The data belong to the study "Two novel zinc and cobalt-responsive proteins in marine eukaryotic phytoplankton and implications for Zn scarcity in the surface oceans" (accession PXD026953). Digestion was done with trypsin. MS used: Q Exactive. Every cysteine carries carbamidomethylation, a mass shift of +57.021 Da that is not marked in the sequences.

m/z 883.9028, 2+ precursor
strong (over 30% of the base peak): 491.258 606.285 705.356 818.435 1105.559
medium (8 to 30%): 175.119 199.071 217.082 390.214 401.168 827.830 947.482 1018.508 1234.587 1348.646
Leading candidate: DTTTNESAELVDTNTR
ID confidence: near certain, 99%
Other contenders: none found
PTMs: none
Molecular formula: C69H115N21O33
Calculated monoisotopic mass: 1765.7966 Da
Explained intensity: 97%
Cleavages seen: 12 of 15
From protein: EF-hand domain-containing protein (THAPSDRAFT_25206, B8CDW2)
Protein positions: 113-128
Order not shown by the fragments: D1-T2, N14-T15
Marked peaks: 175.119 -> y1 | 390.214 -> y3 | 491.258 -> y4 | 606.285 -> y5 | 705.356 -> y6 | 818.435 -> y7 | 947.482 -> y8 | 1018.508 -> y9 | 1105.559 -> y10 | 1234.587 -> y11 | 1348.646 -> y12 | 217.082 -> b2 | 199.071 -> b2-H2O | 401.168 -> b4-H2O